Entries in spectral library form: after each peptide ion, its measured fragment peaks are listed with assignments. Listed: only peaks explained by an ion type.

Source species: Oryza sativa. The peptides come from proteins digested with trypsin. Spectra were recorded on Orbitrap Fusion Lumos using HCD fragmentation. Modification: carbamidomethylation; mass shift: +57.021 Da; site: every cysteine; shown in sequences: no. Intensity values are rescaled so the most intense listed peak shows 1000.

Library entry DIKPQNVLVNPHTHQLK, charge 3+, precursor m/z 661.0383
110.071:47 <imm. H>
129.101:1000 <y1-H2O>
147.112:89 <y1>
201.122:198 <a2>
226.117:168 <PQ internal>
229.117:75 <b2>
340.160:180 <PQN internal>
382.215:73 <y6++>
388.256:72 <y3>
421.739:63 <y7-H2O++>
430.737:176 <y7++>
439.229:178 <PQNV internal>
454.764:59 <b8++>
525.312:134 <y4>
552.313:119 <b10-H2O++>
585.332:91 <y10-NH3++>
626.366:103 <y5>
696.361:152 <b6>
763.416:138 <y6>
795.431:126 <b7>
804.435:110 <y14-NH3++>
812.948:447 <y14++>
860.472:410 <y7>
908.515:103 <b8>
974.516:204 <y8>
1073.581:209 <y9>
1186.664:169 <y10>
1399.779:78 <y12>
How sure: 99%

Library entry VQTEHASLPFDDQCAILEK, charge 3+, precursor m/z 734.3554
110.071:114 <imm. H>
129.101:308 <y1-H2O>
130.086:278 <y1-NH3>
147.112:319 <y1>
209.103:129 <HA internal>
211.107:166 <b2-NH3>
217.132:572 <PF-CO internal>
228.133:260 <b2>
245.128:245 <PF internal>
258.143:356 <y2-H2O>
276.155:306 <y2>
345.158:227 <CAI internal>
360.156:254 <PFD internal>
389.239:573 <y3>
439.191:147 <TEHA internal>
475.178:350 <PFDD internal>
502.324:347 <y4>
567.288:126 <a5>
573.359:323 <y5>
595.284:302 <b5>
603.243:156 <PFDDQ internal>
666.320:437 <b6>
668.312:178 <y11++>
753.349:549 <b7>
838.444:214 <a8>
848.424:827 <b8-H2O>
866.436:1000 <b8>
976.485:307 <y8>
1091.497:512 <y9>
1238.563:260 <y10>
1335.621:295 <y11>
How sure: 99%

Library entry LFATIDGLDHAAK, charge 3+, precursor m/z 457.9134
120.080:440 <imm. F>
129.101:46 <y1-H2O>
130.085:43 <y1-NH3>
145.096:144 <y3++>
147.112:73 <y1>
173.091:145 <AT internal>
187.143:467 <TI-CO internal>
191.117:143 <FA-CO internal>
197.127:80 <TI-H2O internal>
209.102:62 <HA internal>
215.138:81 <TI internal>
218.149:62 <y2>
219.112:164 <FA internal>
229.117:52 <ID internal>
233.164:771 <a2>
261.159:206 <b2>
289.186:87 <y3>
302.149:79 <FAT-H2O internal>
320.159:81 <FAT internal>
324.129:60 <DHA internal>
330.165:43 <TID internal>
356.192:52 <y7++>
413.705:59 <y8++>
426.245:274 <y4>
470.247:65 <y9++>
541.272:176 <y5>
654.356:60 <y6>
711.378:470 <y7>
808.394:140 <y8-H2O>
826.404:1000 <y8>
939.488:281 <y9>
1040.536:106 <y10>
How sure: 99%

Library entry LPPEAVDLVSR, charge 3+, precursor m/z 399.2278
175.119:598 <y1>
211.143:436 <b2>
262.149:955 <y2>
361.219:1000 <y3>
474.306:715 <y4>
589.330:744 <y5>
How sure: 99%